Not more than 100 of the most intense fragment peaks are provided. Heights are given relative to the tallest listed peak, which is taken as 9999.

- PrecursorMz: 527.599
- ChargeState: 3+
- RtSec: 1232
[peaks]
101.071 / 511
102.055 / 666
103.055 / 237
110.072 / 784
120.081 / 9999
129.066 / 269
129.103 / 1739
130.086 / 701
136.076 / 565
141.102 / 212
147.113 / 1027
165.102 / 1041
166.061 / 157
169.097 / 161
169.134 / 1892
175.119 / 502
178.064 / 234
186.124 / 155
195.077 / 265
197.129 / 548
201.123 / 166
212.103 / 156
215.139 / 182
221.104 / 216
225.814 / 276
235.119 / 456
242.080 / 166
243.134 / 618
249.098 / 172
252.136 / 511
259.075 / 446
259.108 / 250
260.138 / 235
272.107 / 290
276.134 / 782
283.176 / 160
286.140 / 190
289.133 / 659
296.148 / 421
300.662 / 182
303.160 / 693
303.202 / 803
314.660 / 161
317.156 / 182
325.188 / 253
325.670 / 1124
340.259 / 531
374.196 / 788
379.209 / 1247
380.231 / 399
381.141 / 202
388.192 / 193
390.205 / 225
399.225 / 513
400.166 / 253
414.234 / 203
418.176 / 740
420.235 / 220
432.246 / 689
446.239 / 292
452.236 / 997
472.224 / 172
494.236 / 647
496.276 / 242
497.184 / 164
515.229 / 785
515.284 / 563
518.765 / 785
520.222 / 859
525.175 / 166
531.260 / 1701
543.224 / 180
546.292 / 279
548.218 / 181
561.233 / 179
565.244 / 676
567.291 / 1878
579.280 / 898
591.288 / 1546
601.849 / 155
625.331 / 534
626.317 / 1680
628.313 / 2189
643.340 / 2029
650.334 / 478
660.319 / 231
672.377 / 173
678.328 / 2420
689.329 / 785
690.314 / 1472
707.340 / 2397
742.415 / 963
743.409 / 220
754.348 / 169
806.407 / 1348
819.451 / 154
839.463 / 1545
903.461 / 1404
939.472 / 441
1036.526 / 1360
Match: C(cam)KELFPVQM(ox)EGVK (0.99)
Calculated monoisotopic mass: 1579.7738 Da
Backbone bonds with an ion: 10 of 12
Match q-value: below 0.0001
Source protein: Mitochondrial import receptor subunit TOM40 homolog (Tomm40, Q9QYA2)
Location: 90-102
Observed mass: 1579.775 Da
Residues the ladder does not order: C1-K2, G11-V12
Fragment annotation: immonium Q = 101.071, immonium E = 102.055, immonium F = 120.081, y1-H2O+ = 129.103, y1-NH3+ = 130.086, y1+ = 147.113, internal PV-CO = 169.134, internal PV = 197.129, internal EL-CO = 215.139, internal EL = 243.134, b2-NH3+ = 272.107, internal EGV = 286.140, b2+ = 289.133, y3+ = 303.202, internal PVQ = 325.188, b6++ = 388.192, internal ELF = 390.205, b3-H2O+ = 400.166, y4-H2O+ = 414.234, b3+ = 418.176, y8-CH4SO++ = 420.235, y4+ = 432.246, y8++ = 452.236, internal PVQM(ox) = 472.224, y5-CH4SO+ = 515.284, b4+ = 531.260, y5+ = 579.280, y6-CH4SO+ = 643.340, a5+ = 650.334, b5-H2O+ = 660.319, b5+ = 678.328, y6-H2O+ = 689.329, y6-NH3+ = 690.314, y6+ = 707.340, y7-CH4SO+ = 742.415, y7+ = 806.407, y8-CH4SO+ = 839.463, y8+ = 903.461

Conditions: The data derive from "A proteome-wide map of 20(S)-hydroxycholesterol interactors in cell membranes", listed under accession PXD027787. Sample: Mus musculus. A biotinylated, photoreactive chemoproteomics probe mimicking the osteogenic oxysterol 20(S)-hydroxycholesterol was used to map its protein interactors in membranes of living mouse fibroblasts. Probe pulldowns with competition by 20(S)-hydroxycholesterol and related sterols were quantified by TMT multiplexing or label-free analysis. Digestion: trypsin. Ion dissociation was performed by HCD.